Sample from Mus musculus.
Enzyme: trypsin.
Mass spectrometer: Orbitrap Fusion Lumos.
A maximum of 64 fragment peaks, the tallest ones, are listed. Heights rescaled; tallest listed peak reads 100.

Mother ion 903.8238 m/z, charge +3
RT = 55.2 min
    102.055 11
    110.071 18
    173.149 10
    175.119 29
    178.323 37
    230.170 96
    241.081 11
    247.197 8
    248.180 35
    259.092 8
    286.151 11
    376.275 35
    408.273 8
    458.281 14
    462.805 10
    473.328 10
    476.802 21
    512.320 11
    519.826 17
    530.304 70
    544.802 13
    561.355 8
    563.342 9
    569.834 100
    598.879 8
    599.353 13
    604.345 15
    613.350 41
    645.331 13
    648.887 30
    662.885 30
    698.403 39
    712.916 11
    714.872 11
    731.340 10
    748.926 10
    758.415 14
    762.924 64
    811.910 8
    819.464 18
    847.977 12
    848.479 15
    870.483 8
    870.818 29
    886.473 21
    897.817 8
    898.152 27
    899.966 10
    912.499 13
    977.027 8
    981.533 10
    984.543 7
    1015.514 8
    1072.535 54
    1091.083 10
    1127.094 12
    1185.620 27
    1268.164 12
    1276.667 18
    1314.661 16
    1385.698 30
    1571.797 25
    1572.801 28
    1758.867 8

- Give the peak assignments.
  y1 +R: 175.119
y4 +NLQ: 530.304
y5 +D: 645.331
y6 +I: 758.415
y7 +Q: 886.473
y8 +E: 1015.514
y9 +G: 1072.535
y10 +L: 1185.620
y11 +E: 1314.661
y12 +A: 1385.698
y14 +SV: 1571.797
b1 +[+229.1629]-K[+100.0160]: 458.281
b2++ +K[+229.1629]: 408.273
b3++ +H: 476.802
b4++ +A: 512.320
b5++ +D: 569.834
b6++ +S: 613.350
b7++ +V: 662.885
b8++ +A: 698.403
b9++ +E: 762.924
b10++ +L: 819.464
b11++ +G: 847.977
b12++ +E: 912.499
b18++: 1268.164
y2-NH3: 286.151
b6-H2O++: 604.345
precursor-H2O+++: 897.817
precursor-NH3+++: 898.152
imm(E): 102.055
imm(H): 110.071
cleaved tag: 230.170
b11++ iso1: 848.479
y14 iso1: 1572.801

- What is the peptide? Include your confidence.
  [+229.1629]-K[+100.0160]K[+229.1629]HADSVAELGEQIDNLQR 0.90